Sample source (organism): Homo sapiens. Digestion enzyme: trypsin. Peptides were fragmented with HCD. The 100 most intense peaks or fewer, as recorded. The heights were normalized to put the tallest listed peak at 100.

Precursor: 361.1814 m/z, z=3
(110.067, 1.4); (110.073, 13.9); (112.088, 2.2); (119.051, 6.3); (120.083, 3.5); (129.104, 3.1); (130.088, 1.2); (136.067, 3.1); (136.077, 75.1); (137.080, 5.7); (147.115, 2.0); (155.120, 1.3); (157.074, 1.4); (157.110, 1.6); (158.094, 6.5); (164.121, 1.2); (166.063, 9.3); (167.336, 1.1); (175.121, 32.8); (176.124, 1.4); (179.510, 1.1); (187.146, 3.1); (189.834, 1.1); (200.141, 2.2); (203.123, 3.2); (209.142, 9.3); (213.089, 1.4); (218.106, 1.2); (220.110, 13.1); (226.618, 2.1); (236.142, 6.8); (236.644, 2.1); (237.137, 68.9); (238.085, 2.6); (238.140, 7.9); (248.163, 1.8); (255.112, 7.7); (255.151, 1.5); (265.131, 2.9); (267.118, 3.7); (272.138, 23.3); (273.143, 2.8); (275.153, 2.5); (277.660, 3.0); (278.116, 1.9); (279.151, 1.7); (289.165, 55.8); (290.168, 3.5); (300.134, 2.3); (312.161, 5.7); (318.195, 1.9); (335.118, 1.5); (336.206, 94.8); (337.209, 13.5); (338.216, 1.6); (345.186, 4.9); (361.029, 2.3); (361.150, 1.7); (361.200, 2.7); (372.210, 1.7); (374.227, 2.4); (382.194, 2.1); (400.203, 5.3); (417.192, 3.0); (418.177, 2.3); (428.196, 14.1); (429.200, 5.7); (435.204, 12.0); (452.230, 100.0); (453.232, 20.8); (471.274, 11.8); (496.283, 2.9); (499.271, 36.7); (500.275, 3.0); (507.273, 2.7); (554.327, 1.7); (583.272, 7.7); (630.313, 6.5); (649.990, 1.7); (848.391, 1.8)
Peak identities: b(2)-H2O++ = 110.067, immonium H = 110.073, immonium R-NH3 = 112.088, immonium Y = 136.077, immonium Y M+1 = 137.080, y(1)-H2O = 157.110, y(1)-NH3 = 158.094, y(1) = 175.121, y(1) M+1 = 176.124, a(2) = 209.142, y(3)-NH3++ = 218.106, y(3)++ = 226.618, b(2) = 237.137, b(2) M+1 = 238.140, y(2)-NH3 = 272.138, y(2)-NH3 M+1 = 273.143, YN internal = 278.116, y(2) = 289.165, y(2) M+1 = 290.168, b(3)-H2O = 318.195, b(3) = 336.206, b(3) M+1 = 337.209, HVY internal = 400.203, y(3)-NH3 = 435.204, y(3) = 452.230, y(3) M+1 = 453.232, a(4) = 471.274, b(4) = 499.271, b(4) M+1 = 500.275, y(4) = 583.272, b(5) = 630.313
Call: VHVYMYNR [0.99]
Modified residues: none; Formula: C49H72N14O12S; Calculated monoisotopic mass: 1080.5175 Da; Intensity explained: 80%; Measured neutral mass: 1080.522 Da; Order not fixed by the main ion series: V1-H2